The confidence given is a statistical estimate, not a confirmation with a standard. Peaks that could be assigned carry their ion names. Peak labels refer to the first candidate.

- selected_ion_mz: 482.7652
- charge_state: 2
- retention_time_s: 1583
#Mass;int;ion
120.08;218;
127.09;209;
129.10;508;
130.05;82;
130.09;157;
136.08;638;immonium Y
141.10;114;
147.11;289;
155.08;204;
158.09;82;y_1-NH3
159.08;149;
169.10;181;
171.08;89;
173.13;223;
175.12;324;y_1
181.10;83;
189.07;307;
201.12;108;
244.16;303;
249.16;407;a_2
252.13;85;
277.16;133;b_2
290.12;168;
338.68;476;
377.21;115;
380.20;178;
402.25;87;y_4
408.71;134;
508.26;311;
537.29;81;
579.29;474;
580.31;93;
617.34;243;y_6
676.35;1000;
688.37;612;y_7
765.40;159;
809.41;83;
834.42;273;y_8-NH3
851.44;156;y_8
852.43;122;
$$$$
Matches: {"LYASQVAGR": "secure, 99%"}
Modifications: none | Formula: C42H69N13O13 | Calculated mass: 963.5138 Da | Error: +2.1 ppm | Share of listed intensity explained: 31% | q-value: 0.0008 | Neutral mass: 963.516 Da | Order not fixed by the main ion series: S4-Q5, V6-G8
Probable second peptide in the scan: MGTPAMTTR, charge 2, m/z 483.23; its peaks: b_2 (189.07), b_3 (290.12), y_3 (377.21), y_4 (508.26), y_5 (579.29), y_6 (676.35)

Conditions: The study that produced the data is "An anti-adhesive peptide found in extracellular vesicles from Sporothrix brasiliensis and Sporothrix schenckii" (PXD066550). The sample under study is from Sporothrix sp. Proteins were cut into peptides with trypsin. Precursors were fragmented using HCD; instrument: Orbitrap Exploris 480.